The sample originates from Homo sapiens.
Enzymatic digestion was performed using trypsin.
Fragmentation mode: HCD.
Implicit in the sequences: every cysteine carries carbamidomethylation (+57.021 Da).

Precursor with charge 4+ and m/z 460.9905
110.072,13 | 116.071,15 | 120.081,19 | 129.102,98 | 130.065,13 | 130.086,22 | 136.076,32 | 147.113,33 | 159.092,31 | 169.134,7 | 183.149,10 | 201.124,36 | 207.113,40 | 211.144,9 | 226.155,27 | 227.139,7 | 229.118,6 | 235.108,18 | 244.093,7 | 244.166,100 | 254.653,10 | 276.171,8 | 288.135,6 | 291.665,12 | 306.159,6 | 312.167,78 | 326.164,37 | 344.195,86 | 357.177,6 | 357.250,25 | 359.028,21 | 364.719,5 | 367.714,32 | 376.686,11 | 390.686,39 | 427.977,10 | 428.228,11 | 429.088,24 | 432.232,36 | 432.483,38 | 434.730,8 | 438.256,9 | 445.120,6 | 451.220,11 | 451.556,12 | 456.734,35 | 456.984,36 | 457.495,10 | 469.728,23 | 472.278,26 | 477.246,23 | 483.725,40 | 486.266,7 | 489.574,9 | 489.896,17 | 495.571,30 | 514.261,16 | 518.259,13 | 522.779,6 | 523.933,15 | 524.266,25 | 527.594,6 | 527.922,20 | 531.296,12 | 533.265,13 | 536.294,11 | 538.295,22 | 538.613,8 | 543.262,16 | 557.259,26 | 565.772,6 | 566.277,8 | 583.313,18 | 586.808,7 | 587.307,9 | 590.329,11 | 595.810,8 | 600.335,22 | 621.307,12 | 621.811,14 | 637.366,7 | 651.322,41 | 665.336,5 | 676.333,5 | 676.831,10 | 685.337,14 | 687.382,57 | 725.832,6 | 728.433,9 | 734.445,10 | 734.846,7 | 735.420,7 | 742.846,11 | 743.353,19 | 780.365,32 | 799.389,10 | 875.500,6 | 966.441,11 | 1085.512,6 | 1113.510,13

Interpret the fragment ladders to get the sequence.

Precursor (4+) at m/z 460.9905: neutral mass 1839.933 Da.

With water plus a proton (19.018) as the starting point, the y ladder from the C-terminus reads:
y1 147.113: +128.095 = K
y2 244.166: +97.053 = P
y3 357.250: +113.084 = L/I
y4 472.278: +115.028 = D
y5 600.335: +128.057 = Q
y6 728.433: +128.098 = K
y7 875.500: +147.067 = F
Spacing between the final y ion and MH+: 965.44 = an unresolved gap

In the b series, reading runs from the N-terminus and begins at a proton (1.007):
b2 229.118: +228.111 = maybe D + L/I, or E + V, or M + P; order not shown
b4 514.261: +285.143 = maybe E + R, or V + W; order not shown
b5 651.322: +137.061 = H
b6 780.365: +129.043 = E
b7 966.441: +186.076 = W
b8 1113.510: +147.069 = F

That gives {228.111}{285.143}HEWFKQDLPK; these steps do not settle the rest. L is written for L/I.

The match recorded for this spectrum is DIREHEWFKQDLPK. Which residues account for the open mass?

- DI: calculated 228.111, observed 228.111
- RE: calculated 285.144, observed 285.143
Whole peptide: calculated 1839.927 Da, measured 1839.933.

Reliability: 0.99
Assignments: Imm-H (110.072); Imm-F (120.081); y1-H2O (129.102); y1-NH3 (130.086); y1 (147.113); Imm-W (159.092); int. LP-CO (183.149); a2 (201.124); int. LP (211.144); y2-H2O (226.155); y2-NH3 (227.139); b2 (229.118); int. QD (244.093); y2 (244.166); int. FK (276.171); y5-H2O²⁺ (291.665); b5²⁺ (326.164); int. QDL (357.177); y3 (357.250); y6²⁺ (364.719); b6²⁺ (390.686); y13⁴⁺ (432.232); y13⁴⁺ iso1 (432.483); y7²⁺ (438.256); precursor-NH3⁴⁺ (456.734); precursor-NH3⁴⁺ iso1 (456.984); y4 (472.278); b7²⁺ (483.725); a4 (486.266); b11³⁺ (495.571); b4 (514.261); y8-NH3²⁺ (522.779); y8²⁺ (531.296); b12³⁺ (533.265); int. IREH (536.294); b8²⁺ (557.259); y5-NH3 (583.313); y9-H2O²⁺ (586.808); y9-NH3²⁺ (587.307); y9²⁺ (595.810); y5 (600.335); b9²⁺ (621.307); b9²⁺ iso1 (621.811); b5 (651.322); b10-H2O²⁺ (676.333); b10²⁺ (685.337); y6 (728.433); b11²⁺ (742.846); b11²⁺ iso1 (743.353); b6 (780.365); b12²⁺ (799.389); y7 (875.500); b7 (966.441); a8 (1085.512); b8 (1113.510)